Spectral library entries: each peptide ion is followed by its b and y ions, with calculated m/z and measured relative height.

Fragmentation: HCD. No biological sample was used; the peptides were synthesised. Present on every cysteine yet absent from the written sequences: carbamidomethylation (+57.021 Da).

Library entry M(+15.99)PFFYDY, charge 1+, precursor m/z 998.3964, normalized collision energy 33
ion 182.0812: 7 y1,
ion 245.0954: 74 b2,
ion 297.1081: 22 y2,
ion 392.1638: 100 b3,
ion 460.1714: 9 y3,
ion 539.2322: 39 b4,
ion 607.2399: 8 y4,
ion 702.2956: 8 b5,
ion 817.3225: 8 b6,
ion 851.3610: 8 y6

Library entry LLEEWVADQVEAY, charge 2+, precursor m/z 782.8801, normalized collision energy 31
ion 182.0812: 100 y1,
ion 227.1754: 20 b2,
ion 253.1183: 66 y2,
ion 356.2180: 11 b3,
ion 382.1609: 5 y3,
ion 481.2293: 2 y4,
ion 485.2606: 16 b4,
ion 609.2878: 1 y5,
ion 671.3399: 21 b5,
ion 770.4083: 29 b6,
ion 841.4454: 11 b7,
ion 956.4724: 9 b8,
ion 1084.5310: 23 b9,
ion 1183.5994: 8 b10,
ion 1312.6420: 2 b11

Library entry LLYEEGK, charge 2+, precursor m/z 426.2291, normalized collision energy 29
ion 147.1128: 13 y1,
ion 204.1343: 17 y2,
ion 227.1754: 18 b2,
ion 313.1450: 2 y5++,
ion 333.1768: 21 y3,
ion 462.2195: 15 y4,
ion 625.2828: 100 y5,
ion 738.3668: 39 y6

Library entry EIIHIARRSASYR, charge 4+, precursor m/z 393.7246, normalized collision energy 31
ion 175.1190: 3 y1,
ion 322.8458: 4 y8+++,
ion 360.5405: 20 y9+++,
ion 406.2268: 100 y10+++,
ion 425.2143: 1 y3,
ion 443.9214: 84 y11+++,
ion 481.6161: 7 y12+++,
ion 483.7650: 1 y8++,
ion 540.3071: 2 y9++

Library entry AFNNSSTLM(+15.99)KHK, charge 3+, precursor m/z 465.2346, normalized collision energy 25
ion 219.1128: 14 b2,
ion 284.1717: 4 y2,
ion 430.7366: 1 y7++,
ion 474.2526: 5 y8++,
ion 531.2740: 13 y9++,
ion 559.3021: 1 y4,
ion 588.2955: 100 y10++,
ion 661.8297: 21 y11++,
ion 773.4338: 1 y6,
ion 860.4658: 2 y7,
ion 947.4979: 2 y8

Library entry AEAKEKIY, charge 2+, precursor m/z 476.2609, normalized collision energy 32
ion 182.0812: 100 y1,
ion 201.0870: 82 b2,
ion 272.1241: 10 b3,
ion 295.1652: 17 y2,
ion 329.1819: 18 b6++,
ion 340.7025: 9 y5++,
ion 376.2211: 42 y6++,
ion 385.7240: 18 b7++,
ion 400.2191: 15 b4,
ion 423.2602: 15 y3,
ion 440.7424: 11 y7++,
ion 529.2617: 37 b5,
ion 552.3028: 12 y4,
ion 657.3566: 36 b6,
ion 680.3978: 22 y5,
ion 751.4349: 45 y6,
ion 770.4407: 27 b7,
ion 880.4775: 6 y7

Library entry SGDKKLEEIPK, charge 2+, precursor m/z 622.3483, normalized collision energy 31
ion 145.0608: 2 b2,
ion 147.1128: 18 y1,
ion 244.1656: 100 y2,
ion 260.0877: 2 b3,
ion 357.2496: 7 y3,
ion 388.1827: 3 b4,
ion 486.2922: 4 y4,
ion 492.8080: 20 y8++,
ion 500.7691: 4 b9++,
ion 516.2776: 5 b5,
ion 549.2955: 5 b10++,
ion 550.3215: 3 y9++,
ion 578.8323: 4 y10++,
ion 615.3348: 5 y5,
ion 629.3617: 4 b6,
ion 728.4189: 10 y6,
ion 758.4043: 8 b7,
ion 856.5139: 12 y7,
ion 887.4469: 11 b8,
ion 1000.5309: 49 b9

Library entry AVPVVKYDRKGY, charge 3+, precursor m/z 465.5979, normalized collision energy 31
ion 171.1128: 15 b2,
ion 262.1530: 5 y4++,
ion 401.1981: 2 y6++,
ion 514.7798: 38 y8++,
ion 523.2987: 6 y4,
ion 564.3140: 24 y9++,
ion 612.8404: 100 y10++,
ion 638.3256: 5 y5,
ion 801.3890: 18 y6,
ion 929.4839: 12 y7,
ion 1028.5524: 11 y8,
ion 1127.6207: 1 y9

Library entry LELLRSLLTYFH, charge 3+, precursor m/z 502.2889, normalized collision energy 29
ion 156.0768: 57 y1,
ion 243.1339: 31 b2,
ion 284.1317: 2 y4++,
ion 303.1452: 20 y2,
ion 340.6738: 1 y5++,
ion 356.2180: 2 b3,
ion 356.7213: 3 b6++,
ion 413.2633: 2 b7++,
ion 466.2085: 9 y3,
ion 518.7823: 3 y8++,
ion 567.2562: 15 y4,
ion 575.3244: 16 y9++,
ion 631.8664: 100 y10++,
ion 680.3402: 8 y5,
ion 696.3877: 56 y11++,
ion 712.4352: 7 b6,
ion 825.5193: 12 b7,
ion 938.6033: 2 b8

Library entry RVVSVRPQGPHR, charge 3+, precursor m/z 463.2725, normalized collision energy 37
ion 175.1190: 100 y1,
ion 346.1854: 12 y6++,
ion 349.2270: 13 b6++,
ion 355.2452: 13 b3,
ion 442.2773: 23 b4,
ion 466.2521: 27 y4,
ion 490.2934: 35 b9++,
ion 541.3456: 19 b5,
ion 566.8203: 38 y10++,
ion 607.3492: 19 b11++,
ion 616.3546: 28 y11++,
ion 691.3634: 44 y6

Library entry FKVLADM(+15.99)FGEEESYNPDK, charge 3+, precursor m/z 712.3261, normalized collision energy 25
ion 147.1128: 10 y1,
ion 276.1707: 33 b2,
ion 359.1925: 100 y3,
ion 375.2391: 11 b3,
ion 411.2149: 23 b7++,
ion 473.2354: 37 y4,
ion 488.3231: 40 b4,
ion 491.2116: 6 y8++,
ion 559.3602: 11 b5,
ion 577.7812: 21 b10++,
ion 636.2988: 43 y5,
ion 642.3025: 24 b11++,
ion 674.3872: 22 b6,
ion 706.8237: 9 b12++,
ion 723.3308: 89 y6,
ion 821.4226: 38 b7,
ion 852.3734: 90 y7,
ion 968.4910: 30 b8,
ion 981.4160: 78 y8,
ion 1025.5125: 19 b9,
ion 1110.4586: 34 y9,
ion 1154.5551: 29 b10,
ion 1167.4800: 49 y10,
ion 1283.5977: 19 b11,
ion 1314.5485: 17 y11

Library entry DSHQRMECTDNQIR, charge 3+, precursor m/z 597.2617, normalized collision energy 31
ion 175.1190: 17 y1,
ion 203.0663: 2 b2,
ion 288.2030: 5 y2,
ion 312.6461: 12 b5++,
ion 340.1252: 10 b3,
ion 378.1663: 5 b6++,
ion 416.2616: 5 y3,
ion 442.6876: 17 b7++,
ion 453.7085: 5 y7++,
ion 468.1837: 5 b4,
ion 518.2299: 7 y8++,
ion 522.7029: 12 b8++,
ion 530.3045: 17 y4,
ion 573.2267: 7 b9++,
ion 630.7402: 15 b10++,
ion 645.3315: 20 y5,
ion 661.8006: 24 y10++,
ion 687.7617: 5 b11++,
ion 725.8299: 100 y11++,
ion 746.3792: 22 y6,
ion 751.7910: 7 b12++,
ion 794.3594: 34 y12++,
ion 884.3679: 7 b7,
ion 906.4098: 17 y7,
ion 1035.4524: 5 y8,
ion 1166.4929: 2 y9